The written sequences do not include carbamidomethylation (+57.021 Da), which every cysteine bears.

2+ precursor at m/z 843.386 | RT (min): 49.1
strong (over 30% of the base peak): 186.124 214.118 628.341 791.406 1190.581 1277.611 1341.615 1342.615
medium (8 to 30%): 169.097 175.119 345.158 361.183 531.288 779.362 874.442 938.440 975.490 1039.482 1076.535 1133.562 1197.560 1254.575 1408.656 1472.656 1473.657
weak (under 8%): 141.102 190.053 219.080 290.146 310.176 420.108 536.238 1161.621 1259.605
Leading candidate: NVMSGGTTM(ox)YPGIADR, 99%
PTMs: oxidation on M9 | Molecular formula: C69H112N20O25S2 | Share of listed intensity explained: 92% | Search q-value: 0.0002 | Organism: Mus musculus | Cleavage: one end was not made by the enzyme | Order not fixed by the main ion series: N1-V2, G6-T7, G12-I13
Labelled peaks:
m/z 175.12: y1
m/z 186.12: a2
m/z 214.12: b2
m/z 219.08: internal MS
m/z 290.15: y2
m/z 345.16: b3
m/z 361.18: y3
m/z 531.29: y5
m/z 628.34: y6
m/z 791.41: y7
m/z 874.44: y8-CH4SO
m/z 938.44: y8
m/z 975.49: y9-CH4SO
m/z 1039.48: y9
m/z 1076.54: y10-CH4SO
m/z 1133.56: y11-CH4SO
m/z 1190.58: y12-CH4SO
m/z 1197.56: y11
m/z 1254.58: y12
m/z 1277.61: y13-CH4SO
m/z 1341.62: y13
m/z 1342.62: y13 13C
m/z 1408.66: y14-CH4SO
m/z 1472.66: y14
m/z 1473.66: y14 13C

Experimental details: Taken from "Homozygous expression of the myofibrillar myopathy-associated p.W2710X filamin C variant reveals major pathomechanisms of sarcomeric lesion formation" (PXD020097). The sample material stems from Mus musculus. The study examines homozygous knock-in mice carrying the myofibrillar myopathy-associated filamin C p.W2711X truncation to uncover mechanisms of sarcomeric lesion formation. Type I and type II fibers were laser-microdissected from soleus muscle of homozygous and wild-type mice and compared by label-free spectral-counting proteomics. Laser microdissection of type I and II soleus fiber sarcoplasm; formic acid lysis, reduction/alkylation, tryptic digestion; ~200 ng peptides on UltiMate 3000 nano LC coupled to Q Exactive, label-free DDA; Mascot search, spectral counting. Conditions of this sample: material: soleus muscle fiber sarcoplasm, laser-microdissected; extract: tryptic digest. Digestion of the proteins employed trypsin. Tandem mass spectra were obtained on Q Exactive.